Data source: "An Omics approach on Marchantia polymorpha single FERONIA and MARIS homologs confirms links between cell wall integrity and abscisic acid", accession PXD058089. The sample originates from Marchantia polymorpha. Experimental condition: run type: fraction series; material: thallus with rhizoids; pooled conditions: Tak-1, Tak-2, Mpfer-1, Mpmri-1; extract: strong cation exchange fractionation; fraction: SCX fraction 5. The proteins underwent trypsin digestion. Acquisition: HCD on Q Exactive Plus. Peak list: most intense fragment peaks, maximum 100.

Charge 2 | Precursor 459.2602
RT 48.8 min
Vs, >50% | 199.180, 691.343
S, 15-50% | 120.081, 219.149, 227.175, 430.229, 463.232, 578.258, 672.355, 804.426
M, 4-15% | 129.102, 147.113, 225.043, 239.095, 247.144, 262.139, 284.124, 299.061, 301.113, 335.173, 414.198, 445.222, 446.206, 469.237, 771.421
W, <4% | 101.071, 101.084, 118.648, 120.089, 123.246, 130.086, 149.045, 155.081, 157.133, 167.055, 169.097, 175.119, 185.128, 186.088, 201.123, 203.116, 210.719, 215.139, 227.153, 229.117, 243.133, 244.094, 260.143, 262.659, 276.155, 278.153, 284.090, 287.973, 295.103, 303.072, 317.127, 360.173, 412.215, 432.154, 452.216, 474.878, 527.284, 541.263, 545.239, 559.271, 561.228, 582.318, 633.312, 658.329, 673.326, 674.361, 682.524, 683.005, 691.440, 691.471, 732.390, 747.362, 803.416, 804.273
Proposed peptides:
1. ILIDQGMK | very strong
Modifications: none
Theoretical neutral mass: 916.5052 Da
Intensity explained: 61%
Source protein: Small ribosomal subunit protein uS11c (rps11, P06364)
Observed mass: 916.506 Da
Explained peaks: 101.07 -> imm Q | 129.10 -> y1-H2O | 130.09 -> y1-NH3 | 147.11 -> y1 | 186.09 -> internal QG | 199.18 -> a2 | 201.12 -> internal ID-CO | 227.18 -> b2 | 229.12 -> internal ID | 244.09 -> internal DQ | 260.14 -> y2-H2O | 278.15 -> y2 | 301.11 -> internal DQG | 317.13 -> internal QGM | 335.17 -> y3 | 414.20 -> internal IDQG | 432.15 -> internal DQGM | 445.22 -> y4-H2O | 446.21 -> y4-NH3 | 463.23 -> y4 | 561.23 -> y5-NH3 | 578.26 -> y5 | 673.33 -> y6-H2O | 691.34 -> y6 | 804.43 -> y7